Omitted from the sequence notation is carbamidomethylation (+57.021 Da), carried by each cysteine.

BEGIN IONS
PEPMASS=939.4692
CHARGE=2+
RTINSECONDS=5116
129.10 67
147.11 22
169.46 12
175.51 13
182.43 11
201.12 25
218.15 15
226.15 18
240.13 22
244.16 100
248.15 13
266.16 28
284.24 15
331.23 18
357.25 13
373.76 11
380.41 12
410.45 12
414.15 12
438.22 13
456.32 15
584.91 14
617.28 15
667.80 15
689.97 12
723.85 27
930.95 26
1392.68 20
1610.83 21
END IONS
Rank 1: DIEKMQENGTFEVLPK (strong, 90%)
Share of listed intensity explained: 49%; Bond coverage: 5 of 15; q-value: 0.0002; Protein: Small ribosomal subunit protein uS2 (rpsB, A0ABM5LWD6); Residues: 116-131
Fragment matches:
147.11: y1
244.16: y2
357.25: y3
456.32: y4
1392.68: y12
129.10: y1-H2O
226.15: y2-H2O
201.12: a2
930.95: precursor-NH3++

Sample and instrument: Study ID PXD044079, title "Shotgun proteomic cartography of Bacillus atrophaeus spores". Sampled organism(s): Bacillus atrophaeus ATCC 9372. Recorded for this sample: strain: ATCC 9372; material: spores; extract: SDS-PAGE single band, trypsin digest. Digestion enzyme: trypsin. Analysis was carried out on Q Exactive HF.